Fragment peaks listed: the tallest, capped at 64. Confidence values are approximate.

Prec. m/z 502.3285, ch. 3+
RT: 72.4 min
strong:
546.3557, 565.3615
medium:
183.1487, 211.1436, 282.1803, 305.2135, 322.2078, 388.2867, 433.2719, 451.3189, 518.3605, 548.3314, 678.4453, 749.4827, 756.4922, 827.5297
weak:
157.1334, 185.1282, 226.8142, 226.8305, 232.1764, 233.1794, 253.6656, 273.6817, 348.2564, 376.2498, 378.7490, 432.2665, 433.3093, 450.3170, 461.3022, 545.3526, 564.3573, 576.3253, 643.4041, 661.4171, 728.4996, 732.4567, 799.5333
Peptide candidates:
  (tmtpro)-AGIPLALNK(tmtpro)	high, 99%
Mods: a TMTpro tag on the N-terminus and a TMTpro tag on K9
Calculated mass: 1503.9634 Da
Backbone bonds with an ion: 8 of 8
Neutral mass: 1503.964 Da
Fragment ions: 157.1334 -> int. LA-CO; 183.1487 -> int. IP-CO; 185.1282 -> int. LA; 211.1436 -> int. IP; 282.1803 -> int. PLA; 305.2135 -> cleaved tag; 348.2564 -> a1+; 376.2498 -> b1+; 433.2719 -> b2+; 433.3093 -> y1-H2O+; 451.3189 -> y1+; 518.3605 -> a3+; 546.3557 -> b3+; 548.3314 -> y2-NH3+; 565.3615 -> y2+; 643.4041 -> b4+; 661.4171 -> y3-NH3+; 678.4453 -> y3+; 728.4996 -> a5+; 732.4567 -> y4-NH3+; 749.4827 -> y4+; 756.4922 -> b5+; 799.5333 -> a6+; 827.5297 -> b6+

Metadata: Protease used: trypsin. What were the spectra measured on? Orbitrap Fusion Lumos.